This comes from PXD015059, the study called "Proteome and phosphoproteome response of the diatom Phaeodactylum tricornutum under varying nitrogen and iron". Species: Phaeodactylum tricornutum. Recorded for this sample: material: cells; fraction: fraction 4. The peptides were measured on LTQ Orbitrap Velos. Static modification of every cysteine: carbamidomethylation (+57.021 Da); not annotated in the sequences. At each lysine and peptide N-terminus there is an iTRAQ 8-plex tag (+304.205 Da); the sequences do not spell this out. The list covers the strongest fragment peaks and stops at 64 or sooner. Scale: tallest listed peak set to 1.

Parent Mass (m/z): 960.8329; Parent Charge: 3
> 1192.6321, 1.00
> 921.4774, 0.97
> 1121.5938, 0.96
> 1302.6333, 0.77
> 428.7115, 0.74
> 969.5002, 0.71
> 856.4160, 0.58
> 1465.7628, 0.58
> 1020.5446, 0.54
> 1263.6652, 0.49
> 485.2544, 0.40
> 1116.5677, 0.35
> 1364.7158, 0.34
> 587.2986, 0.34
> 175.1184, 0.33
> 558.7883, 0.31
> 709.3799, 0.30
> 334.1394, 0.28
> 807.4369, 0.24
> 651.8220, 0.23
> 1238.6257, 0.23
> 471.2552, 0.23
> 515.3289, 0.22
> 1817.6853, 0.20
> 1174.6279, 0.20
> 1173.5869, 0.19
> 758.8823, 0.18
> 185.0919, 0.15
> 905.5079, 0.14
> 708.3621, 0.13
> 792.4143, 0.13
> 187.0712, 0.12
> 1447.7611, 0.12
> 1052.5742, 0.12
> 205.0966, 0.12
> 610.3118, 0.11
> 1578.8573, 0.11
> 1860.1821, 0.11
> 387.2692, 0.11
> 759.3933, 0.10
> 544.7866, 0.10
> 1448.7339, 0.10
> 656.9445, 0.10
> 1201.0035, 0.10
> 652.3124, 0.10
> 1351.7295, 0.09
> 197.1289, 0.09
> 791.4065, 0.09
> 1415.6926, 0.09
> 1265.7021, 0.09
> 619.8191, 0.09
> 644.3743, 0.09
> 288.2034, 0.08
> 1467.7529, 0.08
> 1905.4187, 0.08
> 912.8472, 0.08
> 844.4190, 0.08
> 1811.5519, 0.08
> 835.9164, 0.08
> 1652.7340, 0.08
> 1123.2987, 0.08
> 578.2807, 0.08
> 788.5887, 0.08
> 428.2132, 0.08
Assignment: TGM[Oxidation]VM[Oxidation]IFGEITTAATVNYEQVIR (confident, 99%)
Modifications: oxidation on M3 and oxidation on M5 | Molecular formula: C119[13C]7H206N31[15N]O40S2 | Monoisotopic mass: 2879.4716 Da | Precursor mass error: +1.8 ppm | Bonds covered: 20 of 22 | Neutral mass: 2879.477 Da
Ions assigned:
> 1192.6321, 1.00 (y10)
> 921.4774, 0.97 (y7)
> 1121.5938, 0.96 (y9)
> 1302.6333, 0.77 (b9)
> 428.7115, 0.74 (unknown)
> 969.5002, 0.71 (b6)
> 856.4160, 0.58 (b5)
> 1465.7628, 0.58 (y13)
> 1020.5446, 0.54 (y8)
> 1263.6652, 0.49 (y11)
> 485.2544, 0.40 (unknown)
> 1116.5677, 0.35 (b7)
> 1364.7158, 0.34 (y12)
> 587.2986, 0.34 (unknown)
> 175.1184, 0.33 (y1)
> 558.7883, 0.31 (unknown)
> 709.3799, 0.30 (b4)
> 334.1394, 0.28 (internal FGE)
> 807.4369, 0.24 (y6)
> 651.8220, 0.23 (unknown)
> 1238.6257, 0.23 (b9-64)
> 471.2552, 0.23 (unknown)
> 515.3289, 0.22 (y4)
> 1817.6853, 0.20 (unknown)
> 1174.6279, 0.20 (y10-18)
> 1173.5869, 0.19 (b8)
> 758.8823, 0.18 (unknown)
> 185.0919, 0.15 (unknown)
> 905.5079, 0.14 (b6-64)
> 708.3621, 0.13 (unknown)
> 792.4143, 0.13 (b5-64)
> 187.0712, 0.12 (internal GE)
> 1447.7611, 0.12 (y13-18)
> 1052.5742, 0.12 (b7-64)
> 205.0966, 0.12 (internal FG)
> 610.3118, 0.11 (b3)
> 1578.8573, 0.11 (y14)
> 1860.1821, 0.11 (unknown)
> 387.2692, 0.11 (y3)
> 759.3933, 0.10 (unknown)
> 544.7866, 0.10 (unknown)
> 1448.7339, 0.10 (y13-17)
> 656.9445, 0.10 (unknown)
> 1201.0035, 0.10 (unknown)
> 652.3124, 0.10 (unknown)
> 1351.7295, 0.09 (b10-64)
> 197.1289, 0.09 (unknown)
> 791.4065, 0.09 (unknown)
> 1415.6926, 0.09 (unknown)
> 1265.7021, 0.09 (unknown)
> 619.8191, 0.09 (unknown)
> 644.3743, 0.09 (y5)
> 288.2034, 0.08 (y2)
> 1467.7529, 0.08 (unknown)
> 1905.4187, 0.08 (unknown)
> 912.8472, 0.08 (unknown)
> 844.4190, 0.08 (unknown)
> 1811.5519, 0.08 (unknown)
> 835.9164, 0.08 (unknown)
> 1652.7340, 0.08 (unknown)
> 1123.2987, 0.08 (unknown)
> 578.2807, 0.08 (unknown)
> 788.5887, 0.08 (unknown)
> 428.2132, 0.08 (unknown)